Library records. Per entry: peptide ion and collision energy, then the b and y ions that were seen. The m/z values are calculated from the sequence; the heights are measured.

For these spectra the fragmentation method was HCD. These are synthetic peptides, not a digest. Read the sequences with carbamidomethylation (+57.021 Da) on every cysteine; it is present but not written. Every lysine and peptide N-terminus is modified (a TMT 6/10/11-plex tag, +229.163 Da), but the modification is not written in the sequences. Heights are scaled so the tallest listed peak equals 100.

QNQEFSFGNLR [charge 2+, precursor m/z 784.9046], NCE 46
	175.119,"100" "y1"
	288.203,"19" "y2"
	358.229,"69" "b1"
	402.246,"6" "y3"
	459.267,"17" "y4"
	472.272,"53" "b2"
	600.330,"51" "b3"
	606.336,"10" "y5"
	693.368,"12" "y6"
	729.373,"74" "b4"
	840.436,"16" "y7"
	876.441,"22" "b5"
	963.473,"14" "b6"
	969.479,"4" "y8"
	1097.537,"3" "y9"
	1110.542,"2" "b7"
	1167.563,"2" "b8"
	1211.580,"3" "y10"

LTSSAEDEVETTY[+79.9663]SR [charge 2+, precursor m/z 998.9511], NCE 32
	175.119,"45" "y1"
	262.151,"15" "y2"
	343.254,"100" "b1"
	444.302,"44" "b2"
	505.181,"16" "y3"
	531.334,"29" "b3"
	606.228,"14" "y4"
	618.366,"28" "b4"
	689.403,"22" "b5"
	707.276,"51" "y5"
	818.446,"24" "b6"
	836.319,"16" "y6"
	933.473,"78" "b7"
	935.387,"22" "y7"
	1062.515,"38" "b8"
	1064.430,"32" "y8"
	1161.584,"19" "b9"
	1179.457,"14" "y9"
	1290.626,"21" "b10"
	1308.499,"6" "y10"
	1379.536,"7" "y11"
	1391.674,"5" "b11"
	1466.568,"8" "y12"
	1492.722,"2" "b12"
	1553.600,"10" "y13"
	1654.648,"16" "y14"
	1822.783,"5" "b14"

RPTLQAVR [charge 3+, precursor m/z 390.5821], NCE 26
	175.119,"89" "y1"
	193.639,"16" "b1++"
	237.145,"5" "y4++"
	274.187,"11" "y2"
	345.224,"42" "y3"
	349.232,"5" "b4++"
	386.271,"5" "b1"
	392.737,"11" "y7++"
	413.261,"42" "b5++"
	448.779,"100" "b6++"
	473.283,"63" "y4"
	498.314,"84" "b7++"
	586.367,"21" "y5"
	784.468,"16" "y7"
	896.552,"16" "b6"

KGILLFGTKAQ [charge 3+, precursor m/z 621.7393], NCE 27
	147.076,"12" "y1"
	218.114,"6" "y2"
	322.728,"4" "b2++"
	367.224,"5" "y5++"
	379.270,"47" "b3++"
	435.812,"63" "b4++"
	440.758,"16" "y6++"
	492.355,"100" "b5++"
	497.300,"5" "y7++"
	565.889,"79" "b6++"
	575.371,"13" "y3"
	594.399,"23" "b7++"
	644.923,"18" "b8++"
	676.419,"12" "y4"
	733.441,"45" "y5"
	757.534,"4" "b3"
	823.552,"5" "b9++"
	859.071,"10" "b10++"
	880.509,"35" "y6"
	983.702,"6" "b5"
	993.593,"14" "y7"
	1106.677,"6" "y8"

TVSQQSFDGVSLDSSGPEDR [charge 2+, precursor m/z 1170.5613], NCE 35
	175.119,"47" "y1"
	290.146,"16" "y2"
	331.218,"40" "b1"
	430.286,"36" "b2"
	516.241,"11" "y4"
	517.318,"20" "b3"
	573.263,"12" "y5"
	645.377,"23" "b4"
	660.295,"7" "y6"
	747.327,"100" "y7"
	773.435,"25" "b5"
	860.468,"15" "b6"
	862.354,"10" "y8"
	975.438,"4" "y9"
	1007.536,"6" "b7"
	1062.470,"17" "y10"
	1122.563,"46" "b8"
	1179.584,"11" "b9"
	1218.560,"86" "y12"
	1278.653,"16" "b10"
	1333.587,"10" "y13"
	1365.685,"7" "b11"
	1480.655,"5" "y14"
	1567.687,"11" "y15"
	1593.796,"12" "b13"

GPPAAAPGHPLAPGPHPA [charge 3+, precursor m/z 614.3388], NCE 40
	187.108,"81" "y2"
	287.192,"16" "b1"
	324.167,"4" "y3"
	384.244,"7" "b2"
	421.219,"6" "y4"
	478.241,"6" "y5"
	493.274,"33" "b9++"
	541.801,"5" "b10++"
	552.334,"34" "b4"
	574.304,"5" "y12++"
	575.294,"62" "y6"
	598.343,"22" "b11++"
	623.371,"69" "b5"
	633.861,"43" "b12++"
	646.331,"21" "y7"
	694.409,"100" "b6"
	710.899,"29" "b14++"
	848.483,"48" "b8"
	856.468,"49" "y9"
	985.542,"19" "b9"
	1147.601,"7" "y12"

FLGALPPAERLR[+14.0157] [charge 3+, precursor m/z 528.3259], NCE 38
	189.135,"17" "y1"
	229.664,"10" "y3++"
	294.185,"1" "y4++"
	302.219,"3" "y2"
	377.239,"15" "b1"
	378.230,"15" "y6++"
	426.756,"75" "y7++"
	458.320,"3" "y3"
	483.298,"4" "y8++"
	490.323,"9" "b2"
	518.817,"2" "y9++"
	547.344,"40" "b3"
	587.362,"2" "y4"
	603.870,"13" "y11++"
	618.381,"100" "b4"
	641.379,"15" "b10++"
	658.399,"4" "y5"
	697.922,"2" "b11++"
	731.465,"44" "b5"
	755.452,"27" "y6"
	852.505,"23" "y7"
	965.589,"2" "y8"
	1093.648,"1" "y10"

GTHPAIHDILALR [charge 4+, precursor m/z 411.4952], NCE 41
	175.119,"60" "y1"
	263.153,"21" "b3++"
	287.192,"24" "b1"
	288.203,"14" "y2"
	311.679,"16" "b4++"
	315.182,"4" "b7+++"
	347.198,"66" "b5++"
	353.524,"2" "b8+++"
	359.240,"47" "y3"
	388.239,"53" "b2"
	403.740,"15" "b6++"
	419.251,"13" "y7++"
	472.324,"57" "y4"
	525.298,"100" "b3"
	529.783,"7" "b8++"
	585.408,"24" "y5"
	622.351,"3" "b4"
	693.388,"18" "b5"
	700.435,"20" "y6"
	806.472,"9" "b6"
	837.494,"8" "y7"
	950.578,"1" "y8"

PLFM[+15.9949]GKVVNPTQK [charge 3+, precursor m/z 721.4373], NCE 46
	327.223,"13" "b1"
	376.276,"93" "y1"
	440.307,"100" "b2"
	504.334,"53" "y2"
	574.849,"5" "b6++"
	587.375,"46" "b3"
	605.382,"25" "y3"
	686.440,"4" "y8++"
	702.435,"97" "y4"
	714.951,"6" "y9++"
	816.478,"29" "y5"
	829.989,"3" "b11++"
	915.546,"13" "y6"
	1014.615,"6" "y7"